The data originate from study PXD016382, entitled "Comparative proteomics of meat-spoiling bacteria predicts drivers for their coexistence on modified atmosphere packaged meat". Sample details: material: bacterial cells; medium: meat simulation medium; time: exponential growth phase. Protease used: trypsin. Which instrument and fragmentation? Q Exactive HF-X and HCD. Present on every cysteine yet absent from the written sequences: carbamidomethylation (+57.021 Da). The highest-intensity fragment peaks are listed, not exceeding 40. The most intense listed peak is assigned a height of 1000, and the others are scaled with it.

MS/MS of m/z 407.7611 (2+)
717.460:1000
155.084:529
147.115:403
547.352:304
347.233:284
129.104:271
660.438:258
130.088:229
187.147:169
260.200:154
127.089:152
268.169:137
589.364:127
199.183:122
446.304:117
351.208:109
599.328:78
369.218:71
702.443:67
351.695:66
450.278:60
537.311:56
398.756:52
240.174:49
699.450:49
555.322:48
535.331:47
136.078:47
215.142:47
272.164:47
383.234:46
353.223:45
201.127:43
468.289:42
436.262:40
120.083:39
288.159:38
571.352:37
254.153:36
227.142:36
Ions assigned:
147.115	y1 +K
260.200	y2 +L
347.233	y3 +S
446.304	y4 +V
547.352	y5 +T
660.438	y6 +L
717.460	y7 +G
155.084	b2 +PG
268.169	b3 +L
369.218	b4 +T
468.289	b5 +V
555.322	b6 +S
129.104	y1-H2O
130.088	y1-NH3
215.142	y4-NH3++
699.450	y7-H2O
351.208	b4-H2O
450.278	b5-H2O
537.311	b6-H2O
127.089	a2
240.174	a3
398.756	prec-H2O++
201.127	int(TV)
254.153	int(GLT-H2O)
272.164	int(GLT)
288.159	int(TVS)
Candidate sequences:
#1 PGLTVSLK (very strong)
Molecular formula: C37H67N9O11; Mass error: +14.3 ppm; Share of listed intensity explained: 83%; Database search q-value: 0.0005; Protein match: Peptide ABC transporter substrate-binding protein (oppA, A0A1D2KMJ9); Observed mass: 813.508 Da